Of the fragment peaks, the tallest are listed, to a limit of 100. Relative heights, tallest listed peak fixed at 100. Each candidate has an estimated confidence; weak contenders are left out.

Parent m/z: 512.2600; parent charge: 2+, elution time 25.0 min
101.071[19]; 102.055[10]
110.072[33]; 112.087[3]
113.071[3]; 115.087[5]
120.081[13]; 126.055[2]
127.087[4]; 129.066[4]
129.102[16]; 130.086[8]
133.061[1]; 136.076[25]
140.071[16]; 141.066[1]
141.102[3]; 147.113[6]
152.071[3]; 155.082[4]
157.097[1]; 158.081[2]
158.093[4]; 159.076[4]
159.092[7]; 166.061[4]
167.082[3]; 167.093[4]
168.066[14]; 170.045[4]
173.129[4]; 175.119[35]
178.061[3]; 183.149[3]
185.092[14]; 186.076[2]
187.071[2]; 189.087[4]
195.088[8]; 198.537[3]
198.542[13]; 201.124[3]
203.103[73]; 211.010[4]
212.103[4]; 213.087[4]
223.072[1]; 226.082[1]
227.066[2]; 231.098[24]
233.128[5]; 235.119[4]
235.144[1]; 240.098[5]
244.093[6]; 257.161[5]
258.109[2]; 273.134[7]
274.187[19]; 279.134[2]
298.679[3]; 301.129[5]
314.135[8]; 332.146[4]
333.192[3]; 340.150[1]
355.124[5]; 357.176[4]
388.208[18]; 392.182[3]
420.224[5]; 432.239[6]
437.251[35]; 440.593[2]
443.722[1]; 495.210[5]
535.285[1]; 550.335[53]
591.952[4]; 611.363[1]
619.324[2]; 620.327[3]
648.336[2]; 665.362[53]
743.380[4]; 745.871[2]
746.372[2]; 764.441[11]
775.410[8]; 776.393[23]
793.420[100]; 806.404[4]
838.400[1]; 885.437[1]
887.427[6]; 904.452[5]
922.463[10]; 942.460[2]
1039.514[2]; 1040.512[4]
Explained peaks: {"y6": 793.420, "a2": 203.103, "y5": 665.362, "y4": 550.335, "y1": 175.119, "y3": 437.251, "immonium Y": 136.076, "b2": 231.098, "y6-NH3": 776.393, "immonium Q": 101.071, "y2": 274.187, "y6-H2O²⁺": 388.208, "immonium E": 102.055, "y7": 922.463, "y6-H2O": 775.410, "int QD": 244.093, "y7-H2O": 904.452, "int EQ-H2O": 240.098, "y3-NH3": 420.224, "y2-NH3": 257.161, "b2-H2O": 213.087, "y1-NH3": 158.093, "int QDL": 357.176, "int DLY": 392.182, "immonium R-NH3": 112.087, "y5-NH3": 648.336, "int EQ": 258.109}
First choice: TEQDLYVR (prob. 0.99)
Mods: none | Molecular formula: C44H70N12O16 | Precursor error: +2.1 ppm | Matched intensity: 61% | Precursor neutral mass: 1022.505 Da

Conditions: Sample source (organism): Homo sapiens. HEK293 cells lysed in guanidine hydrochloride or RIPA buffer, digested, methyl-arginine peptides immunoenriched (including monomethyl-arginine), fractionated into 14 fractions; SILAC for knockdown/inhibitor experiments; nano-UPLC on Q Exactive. The sample: strain: HEK293; material: cells; fraction: 07. The protease here was trypsin. Spectra were acquired by HCD fragmentation.